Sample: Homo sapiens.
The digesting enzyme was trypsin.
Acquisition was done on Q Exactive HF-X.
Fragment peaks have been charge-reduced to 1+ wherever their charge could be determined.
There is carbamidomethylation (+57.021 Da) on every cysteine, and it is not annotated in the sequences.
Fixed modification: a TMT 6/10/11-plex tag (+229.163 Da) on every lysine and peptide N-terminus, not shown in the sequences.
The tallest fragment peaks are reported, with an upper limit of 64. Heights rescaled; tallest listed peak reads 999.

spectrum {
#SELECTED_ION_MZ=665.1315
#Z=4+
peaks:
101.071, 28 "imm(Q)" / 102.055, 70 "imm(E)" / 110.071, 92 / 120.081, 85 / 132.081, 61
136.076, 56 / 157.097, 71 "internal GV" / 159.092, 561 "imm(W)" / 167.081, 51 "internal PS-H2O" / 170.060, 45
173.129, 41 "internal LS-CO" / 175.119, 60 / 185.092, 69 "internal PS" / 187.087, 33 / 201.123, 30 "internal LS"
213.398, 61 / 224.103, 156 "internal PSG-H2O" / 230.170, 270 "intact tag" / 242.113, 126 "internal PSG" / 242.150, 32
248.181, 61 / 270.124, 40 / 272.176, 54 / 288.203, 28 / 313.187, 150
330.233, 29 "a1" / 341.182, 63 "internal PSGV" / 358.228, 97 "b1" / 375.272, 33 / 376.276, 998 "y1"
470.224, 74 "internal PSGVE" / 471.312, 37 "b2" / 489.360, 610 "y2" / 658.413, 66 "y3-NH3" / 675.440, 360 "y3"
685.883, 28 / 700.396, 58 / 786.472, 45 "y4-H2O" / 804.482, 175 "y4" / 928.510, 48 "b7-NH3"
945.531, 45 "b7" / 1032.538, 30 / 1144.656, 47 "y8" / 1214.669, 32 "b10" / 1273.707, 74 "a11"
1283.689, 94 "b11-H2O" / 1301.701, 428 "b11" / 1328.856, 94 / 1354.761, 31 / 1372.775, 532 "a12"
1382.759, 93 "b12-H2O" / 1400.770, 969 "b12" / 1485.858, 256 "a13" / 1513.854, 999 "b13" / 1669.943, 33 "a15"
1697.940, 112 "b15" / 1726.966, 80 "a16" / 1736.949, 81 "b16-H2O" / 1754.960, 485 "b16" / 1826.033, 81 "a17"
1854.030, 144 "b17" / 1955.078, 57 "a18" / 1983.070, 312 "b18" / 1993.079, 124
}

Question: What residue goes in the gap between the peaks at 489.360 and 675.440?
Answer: The match is tryptophan (W): gap 186.080, residue mass 186.079.

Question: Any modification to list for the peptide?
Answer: No modifications to list.

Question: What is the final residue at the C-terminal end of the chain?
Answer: K, that is, lysine.

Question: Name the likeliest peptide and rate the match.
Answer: QLSSSGRPTASVIPSGVEWIK 0.99